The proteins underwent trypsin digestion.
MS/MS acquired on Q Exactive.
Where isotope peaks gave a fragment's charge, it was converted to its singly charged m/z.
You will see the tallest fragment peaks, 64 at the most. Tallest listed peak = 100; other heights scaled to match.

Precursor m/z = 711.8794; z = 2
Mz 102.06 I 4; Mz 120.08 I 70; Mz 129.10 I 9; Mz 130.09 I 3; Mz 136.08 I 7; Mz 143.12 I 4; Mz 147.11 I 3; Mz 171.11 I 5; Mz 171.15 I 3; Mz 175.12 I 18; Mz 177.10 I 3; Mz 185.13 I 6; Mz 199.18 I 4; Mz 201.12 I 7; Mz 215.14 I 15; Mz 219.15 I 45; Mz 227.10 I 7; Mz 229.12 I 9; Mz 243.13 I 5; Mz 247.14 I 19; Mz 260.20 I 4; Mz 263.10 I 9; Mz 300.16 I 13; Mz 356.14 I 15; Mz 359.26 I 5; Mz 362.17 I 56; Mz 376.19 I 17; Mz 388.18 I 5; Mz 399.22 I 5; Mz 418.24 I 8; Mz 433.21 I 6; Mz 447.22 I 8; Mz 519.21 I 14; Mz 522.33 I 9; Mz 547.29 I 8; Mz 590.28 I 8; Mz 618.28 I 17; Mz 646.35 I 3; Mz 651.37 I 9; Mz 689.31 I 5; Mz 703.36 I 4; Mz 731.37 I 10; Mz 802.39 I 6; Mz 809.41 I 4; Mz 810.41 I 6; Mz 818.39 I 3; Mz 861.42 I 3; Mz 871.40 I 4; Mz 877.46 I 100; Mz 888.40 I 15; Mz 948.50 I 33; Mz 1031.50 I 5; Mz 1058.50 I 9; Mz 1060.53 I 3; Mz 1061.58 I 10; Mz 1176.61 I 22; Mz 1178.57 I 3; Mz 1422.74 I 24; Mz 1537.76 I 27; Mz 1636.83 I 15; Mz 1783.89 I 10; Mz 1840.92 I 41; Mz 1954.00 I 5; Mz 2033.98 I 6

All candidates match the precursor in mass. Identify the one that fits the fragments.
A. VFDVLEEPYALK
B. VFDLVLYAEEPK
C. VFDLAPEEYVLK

C fits best. Totals of matched b and y ions: 7 for A, 6 for B and 11 for C.

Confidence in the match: 0.99
Fragment annotation: y1 +K at 147.11, y2 +L at 260.20, y3 +V at 359.26, y4 +Y at 522.33, y5 +E at 651.37, y7 +PE at 877.46, y8 +A at 948.50, y9 +L at 1061.58, y10 +D at 1176.61, b2 +VF at 247.14, b3 +D at 362.17, y1-H2O at 129.10, y1-NH3 at 130.09, a2 at 219.15, precursor-NH3(2+) at 703.36, precursor at 1422.74, internal LA at 185.13, internal DL-CO at 201.12, internal PE at 227.10, internal DL at 229.12, internal FD at 263.10, internal DLA at 300.16, internal PEE at 356.14, internal FDL at 376.19, internal PEEY at 519.21, internal PEEYV at 618.28, imm(E) at 102.06, imm(F) at 120.08, imm(Y) at 136.08